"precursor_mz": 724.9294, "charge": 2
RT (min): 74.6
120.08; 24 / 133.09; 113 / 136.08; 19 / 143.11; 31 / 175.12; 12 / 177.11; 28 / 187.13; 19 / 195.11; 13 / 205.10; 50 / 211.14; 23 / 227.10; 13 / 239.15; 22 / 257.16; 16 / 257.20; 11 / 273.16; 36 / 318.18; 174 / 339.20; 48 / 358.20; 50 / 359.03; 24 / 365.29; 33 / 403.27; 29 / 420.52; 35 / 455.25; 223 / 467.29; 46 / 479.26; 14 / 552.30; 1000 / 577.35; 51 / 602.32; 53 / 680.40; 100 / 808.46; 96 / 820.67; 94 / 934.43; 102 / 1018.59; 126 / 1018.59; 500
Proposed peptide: FGLLPIQKPPPEL
Match confidence: 0.99
Modifications: none
Elemental formula: C71H113N15O17
Precursor error: +0.2 ppm
Backbone bonds with an ion: 8 of 12
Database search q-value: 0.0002
Protein: Nucleolar protein 10 (CHLRE_05g237700v5, A8J8A6)
Taxon: Chlamydomonas reinhardtii
Order not shown by the fragments: F1-G2, P5-I6, P11-L13
Annotated peaks:
* 358.20 = y3
* 455.25 = y4
* 552.30 = y5
* 680.40 = y6
* 808.46 = y7
* 1018.59 = y9
* 205.10 = b2
* 318.18 = b3
* 195.11 = int. PP
* 211.14 = int. LP
* 227.10 = int. PE
* 257.16 = int. QK
* 339.20 = int. PIQ
* 467.29 = int. PIQK
* 120.08 = Imm-F

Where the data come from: This one is from Chlamydomonas reinhardtii. Sample conditions: material: cells, membrane-enriched pellet; treatment: UV-B; time: 16 h; medium: High Salt Medium. Cleavage enzyme: trypsin. What were the spectra measured on? Q Exactive HF.